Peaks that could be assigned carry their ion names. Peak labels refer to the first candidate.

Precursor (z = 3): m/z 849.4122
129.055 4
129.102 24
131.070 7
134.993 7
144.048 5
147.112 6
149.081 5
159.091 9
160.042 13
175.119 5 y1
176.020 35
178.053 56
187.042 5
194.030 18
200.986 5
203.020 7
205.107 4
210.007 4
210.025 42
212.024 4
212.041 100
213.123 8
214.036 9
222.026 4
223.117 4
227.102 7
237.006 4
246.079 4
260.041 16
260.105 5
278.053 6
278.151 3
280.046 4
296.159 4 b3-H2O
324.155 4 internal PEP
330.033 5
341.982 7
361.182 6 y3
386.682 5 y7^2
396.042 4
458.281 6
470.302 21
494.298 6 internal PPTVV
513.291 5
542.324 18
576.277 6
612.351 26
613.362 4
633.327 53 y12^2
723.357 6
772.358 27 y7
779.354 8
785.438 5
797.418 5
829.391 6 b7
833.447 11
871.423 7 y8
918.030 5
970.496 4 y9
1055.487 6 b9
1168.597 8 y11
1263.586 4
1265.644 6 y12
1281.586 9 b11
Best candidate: EALEKEEPEPEPPTVVPQADEGR
How sure: probable
PTMs: none; Mass error: -1.4 ppm; Backbone bonds with an ion: 9 of 22; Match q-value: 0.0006; Protein match: Nonsense-mediated mRNA decay factor SMG5 (Smg5, Q6ZPY2); Protein positions: 425-447; Species: Mus musculus; Neutral mass: 2545.215 Da

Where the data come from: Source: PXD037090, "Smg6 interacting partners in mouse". Organism of origin: Mus musculus. Conditions of this sample: material: testis lysate; treatment: immunoprecipitation with anti-SMG7. For digestion, trypsin was used. Acquisition details: instrument LTQ Orbitrap Elite, fragmentation HCD.